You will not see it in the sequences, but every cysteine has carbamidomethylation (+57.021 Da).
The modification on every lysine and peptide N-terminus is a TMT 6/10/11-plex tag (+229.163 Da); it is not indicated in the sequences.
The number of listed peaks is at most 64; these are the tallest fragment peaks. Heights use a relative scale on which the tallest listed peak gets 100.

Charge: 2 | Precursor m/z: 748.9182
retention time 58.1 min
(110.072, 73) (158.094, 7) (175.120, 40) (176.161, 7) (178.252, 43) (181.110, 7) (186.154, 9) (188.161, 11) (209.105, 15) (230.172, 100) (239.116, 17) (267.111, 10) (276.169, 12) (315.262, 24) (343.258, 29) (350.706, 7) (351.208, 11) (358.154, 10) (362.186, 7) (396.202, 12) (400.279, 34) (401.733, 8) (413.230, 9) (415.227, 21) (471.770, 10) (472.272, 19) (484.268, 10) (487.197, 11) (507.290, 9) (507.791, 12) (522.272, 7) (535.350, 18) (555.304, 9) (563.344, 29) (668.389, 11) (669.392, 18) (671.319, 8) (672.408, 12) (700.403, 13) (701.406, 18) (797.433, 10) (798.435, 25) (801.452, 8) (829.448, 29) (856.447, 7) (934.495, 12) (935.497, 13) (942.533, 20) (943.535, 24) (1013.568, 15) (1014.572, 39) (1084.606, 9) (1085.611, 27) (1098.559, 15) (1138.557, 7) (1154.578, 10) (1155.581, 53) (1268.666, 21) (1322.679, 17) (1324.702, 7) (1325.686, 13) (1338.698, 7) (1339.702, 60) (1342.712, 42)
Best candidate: LGYHELAAHTR
Probability: 99%
Precursor error: +8.0 ppm; Bond coverage: 10 of 10; Protein match: Alanine--tRNA ligase (alaS, B8FQC2); Protein's organism: Desulfitobacterium hafniense; Measured neutral mass: 1495.822 Da
Ion assignments:
230.172 → tag ion
110.072 → imm(H)
175.120 → y1
400.279 → b2
829.448 → b5
563.344 → b3
343.258 → b1
315.262 → a1
943.535 → b6+i
415.227 → b5^2
942.533 → b6
535.350 → a3
1013.568 → b7
935.497 → y8+i
700.403 → b4
672.408 → a4
934.495 → y8
396.202 → y3-NH3
276.169 → y2
668.389 → y6
487.197 → GYHE internal
1154.578 → y10
471.770 → b6^2
484.268 → y4
797.433 → y7
358.154 → GYH internal
413.230 → y3
1084.606 → b8
507.290 → b7^2
555.304 → y5
801.452 → a5
158.094 → y1-NH3

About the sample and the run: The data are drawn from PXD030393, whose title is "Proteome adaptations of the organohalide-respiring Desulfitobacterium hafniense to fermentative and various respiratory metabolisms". The sample analysed here came from Desulfitobacterium hafniense DCB-2. Digested with trypsin. Acquisition details: instrument Orbitrap Fusion Lumos, fragmentation HCD.